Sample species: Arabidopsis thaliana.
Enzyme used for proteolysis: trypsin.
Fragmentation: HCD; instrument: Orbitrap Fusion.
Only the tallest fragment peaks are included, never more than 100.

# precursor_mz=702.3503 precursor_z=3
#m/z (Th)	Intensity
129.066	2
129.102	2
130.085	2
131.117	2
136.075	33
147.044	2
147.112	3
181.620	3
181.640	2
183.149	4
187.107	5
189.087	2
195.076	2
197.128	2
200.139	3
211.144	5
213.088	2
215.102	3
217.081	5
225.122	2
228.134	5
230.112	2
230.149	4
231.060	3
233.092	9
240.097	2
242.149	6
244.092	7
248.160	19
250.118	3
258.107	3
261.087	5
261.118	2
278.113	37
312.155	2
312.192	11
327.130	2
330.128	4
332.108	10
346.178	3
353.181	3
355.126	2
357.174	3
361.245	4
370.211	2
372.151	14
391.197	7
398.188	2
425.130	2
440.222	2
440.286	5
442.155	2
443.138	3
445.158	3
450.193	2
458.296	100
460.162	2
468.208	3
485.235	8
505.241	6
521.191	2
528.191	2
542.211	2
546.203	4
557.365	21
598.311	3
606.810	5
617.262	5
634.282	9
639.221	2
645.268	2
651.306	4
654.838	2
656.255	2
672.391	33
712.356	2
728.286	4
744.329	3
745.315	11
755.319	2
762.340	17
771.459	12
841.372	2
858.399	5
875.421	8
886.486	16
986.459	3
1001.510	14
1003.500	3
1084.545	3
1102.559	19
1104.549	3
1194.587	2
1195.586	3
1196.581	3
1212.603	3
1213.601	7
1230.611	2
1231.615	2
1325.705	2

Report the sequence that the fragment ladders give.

The precursor ion at m/z 702.3503 carries charge 3+, so its neutral mass is 2104.029 Da.

y ladder (C-terminus first), start = water + proton (19.018):
y1 147.112: +128.094 = K
y2 248.160: +101.048 = T
y3 361.245: +113.085 = L/I
y4 458.296: +97.051 = P
y5 557.365: +99.069 = V
y6 672.391: +115.026 = D
y7 771.459: +99.068 = V
y8 886.486: +115.027 = D
y9 1001.510: +115.024 = D
y10 1102.559: +101.049 = T
y11 1230.611: +128.052 = Q
Gap between the last y ion and the whole peptide (MH+): 874.43 = an unresolved gap

b series from the N-terminal end, starting value H+ (1.007):
b2 278.113: +277.106 = a gap that may be N + Y (this step gives no order)
b3 391.197: +113.084 = L/I
b4 505.241: +114.044 = N
b5 634.282: +129.041 = E
b6 762.340: +128.058 = Q
b7 875.421: +113.081 = L/I

That gives <gap 277.106>LNEQLQTDDVDVPLTK; these steps do not settle the rest. Any L could be I.

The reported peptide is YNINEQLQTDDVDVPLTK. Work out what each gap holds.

YN accounts for the 277.106 gap (calc. 277.106).
Peptide mass: 2104.032 Da (calculated).

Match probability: 99%
Explained peaks: y1-H2O (129.102) | y1-NH3 (130.085) | imm(Y) (136.075) | y1 (147.112) | int. PL-CO (183.149) | int. DV-CO (187.107) | int. TD-CO (189.087) | int. VP (197.128) | int. NI-CO (200.139) | int. PL (211.144) | int. DV (215.102) | int. TD (217.081) | int. NI (228.134) | int. QT (230.112) | y2-H2O (230.149) | int. DD (231.060) | int. EQ-H2O (240.097) | int. QL (242.149) | int. NE (244.092) | y2 (248.160) | a2 (250.118) | int. EQ (258.107) | b2-NH3 (261.087) | b2 (278.113) | int. DVP (312.155) | int. PLT (312.192) | int. DDV (330.128) | int. TDD (332.108) | int. INE (357.174) | y3 (361.245) | int. NEQ (372.151) | b3 (391.197) | y4-H2O (440.286) | int. DDVD (445.158) | y4 (458.296) | int. INEQ (485.235) | b4 (505.241) | y5 (557.365) | y11-H2O(2+) (606.810) | b5 (634.282) | y6 (672.391) | b6-H2O (744.329) | b6-NH3 (745.315) | b6 (762.340) | y7 (771.459) | b7-NH3 (858.399) | b7 (875.421) | y8 (886.486) | b8-NH3 (986.459) | y9 (1001.510) | y10-H2O (1084.545) | y10 (1102.559) | y11-H2O (1212.603) | y11-NH3 (1213.601) | y11 (1230.611) | y11 isotope (1231.615)